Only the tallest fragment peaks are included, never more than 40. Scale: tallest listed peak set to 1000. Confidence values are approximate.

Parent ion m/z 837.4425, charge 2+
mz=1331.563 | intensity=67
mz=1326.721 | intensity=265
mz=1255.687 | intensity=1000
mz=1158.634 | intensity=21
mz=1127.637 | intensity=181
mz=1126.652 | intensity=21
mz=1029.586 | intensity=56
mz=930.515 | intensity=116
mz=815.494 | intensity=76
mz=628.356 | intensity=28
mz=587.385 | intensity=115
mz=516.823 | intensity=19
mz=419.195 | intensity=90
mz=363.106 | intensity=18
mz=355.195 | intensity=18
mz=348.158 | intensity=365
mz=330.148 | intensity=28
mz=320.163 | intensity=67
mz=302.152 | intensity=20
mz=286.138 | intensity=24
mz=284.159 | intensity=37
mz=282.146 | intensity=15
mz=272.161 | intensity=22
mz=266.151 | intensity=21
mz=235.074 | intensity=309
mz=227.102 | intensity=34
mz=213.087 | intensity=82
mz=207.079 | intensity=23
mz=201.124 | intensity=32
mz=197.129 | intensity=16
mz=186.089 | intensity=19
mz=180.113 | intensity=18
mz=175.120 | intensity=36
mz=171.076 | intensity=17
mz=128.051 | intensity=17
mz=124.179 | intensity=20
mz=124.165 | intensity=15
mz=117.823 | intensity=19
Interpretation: M(ox)SLAPEVDLDSLIVR [0.99]
Chemical formula: C72H124N18O25S; Error: -0.1 ppm; Bond coverage: 9 of 14; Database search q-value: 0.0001; Source protein: 26S proteasome regulatory subunit 6B homolog (BJF96_g4195, A0A2J8D1C0); Precursor neutral mass: 1672.870 Da
What each peak is:
y(1): 175.12
y(5): 587.39
y(7): 815.49
y(8): 930.52
y(9): 1029.59
y(10): 1158.63
y(11): 1255.69
y(12): 1326.72
b(2): 235.07
b(3): 348.16
b(4): 419.20
b(2)-CH4SO: 171.08
b(3)-CH4SO: 284.16
b(3)-H2O: 330.15
b(4)-CH4SO: 355.20
a(2): 207.08
a(3): 320.16
internal SL: 201.12
internal PE: 227.10
internal SLA: 272.16

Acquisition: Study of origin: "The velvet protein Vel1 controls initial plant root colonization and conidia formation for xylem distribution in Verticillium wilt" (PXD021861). Taxon: Verticillium dahliae JR2. Sample conditions: strain: JR2; material: mycelium; medium: potato dextrose medium; time: 72 h growth; extract: GFP-Trap affinity pull-down. The sample was digested using trypsin. The instrument was Q Exactive HF. Fragment m/z values are singly charged equivalents where a charge could be assigned, and as recorded otherwise.